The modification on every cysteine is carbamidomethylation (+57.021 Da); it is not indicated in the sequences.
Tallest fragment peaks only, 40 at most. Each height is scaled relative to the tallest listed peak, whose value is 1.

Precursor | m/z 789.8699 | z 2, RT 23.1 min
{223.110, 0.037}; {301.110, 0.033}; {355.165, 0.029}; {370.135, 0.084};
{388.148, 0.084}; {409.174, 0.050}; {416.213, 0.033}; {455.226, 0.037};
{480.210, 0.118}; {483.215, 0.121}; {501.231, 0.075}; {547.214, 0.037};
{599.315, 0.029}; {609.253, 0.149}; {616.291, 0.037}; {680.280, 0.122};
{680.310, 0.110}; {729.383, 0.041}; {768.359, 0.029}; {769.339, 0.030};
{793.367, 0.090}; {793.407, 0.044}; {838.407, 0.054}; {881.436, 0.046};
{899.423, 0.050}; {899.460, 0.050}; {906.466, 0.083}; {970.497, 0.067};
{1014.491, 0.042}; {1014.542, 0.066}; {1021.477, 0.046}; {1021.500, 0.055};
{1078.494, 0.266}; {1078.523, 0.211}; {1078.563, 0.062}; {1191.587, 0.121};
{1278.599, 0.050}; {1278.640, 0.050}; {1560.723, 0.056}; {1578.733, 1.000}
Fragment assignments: b3 = 301.11, b4-H2O = 370.14, b4 = 388.15, y3 = 409.17, y4-CH4SO = 416.21, y4 = 480.21, b5-H2O = 483.22, b5 = 501.23, y5 = 609.25, y6-CH4SO = 616.29, y6 = 680.28, b8-H2O = 768.36, b8-NH3 = 769.34, y7 = 793.37, b9-H2O = 881.44, b9 = 899.46, y8 = 906.47, b10 = 970.50, y9 = 1021.48, y10 = 1078.49, y11 = 1191.59, y12 = 1278.64, precursor = 1578.73
Hits:
1. GDQSIGDLIAEAM(+15.99)DK | 0.99
Modified residues: oxidation on M13
Molecular formula: C64H107N17O27S
Error: +0.6 ppm
Intensity explained: 73%
Backbone bonds with an ion: 10 of 14
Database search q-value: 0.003
Measured neutral mass: 1577.725 Da
Peptide ends: one end was not made by the enzyme
Residues whose order the peaks leave open: G1-Q3, M13-K15

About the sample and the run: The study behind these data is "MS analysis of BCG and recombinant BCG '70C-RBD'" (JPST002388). The study checks expression of a recombinant fusion protein (MPB70 C-terminal region with the SARS-CoV-2 spike receptor-binding domain) in Mycobacterium bovis BCG. Culture filtrate and cell lysate of parental BCG and recombinant BCG 70C-RBD were separated by SDS-PAGE, and bands near 40 and 60 kDa were analysed by LC-MS/MS. Sample conditions: organism: Mycobacterium bovis BCG; medium: Sauton medium; extract: SDS-PAGE gel band, in-gel trypsin digest. Peptides were produced with trypsin as the protease. Spectra from TripleTOF 5600.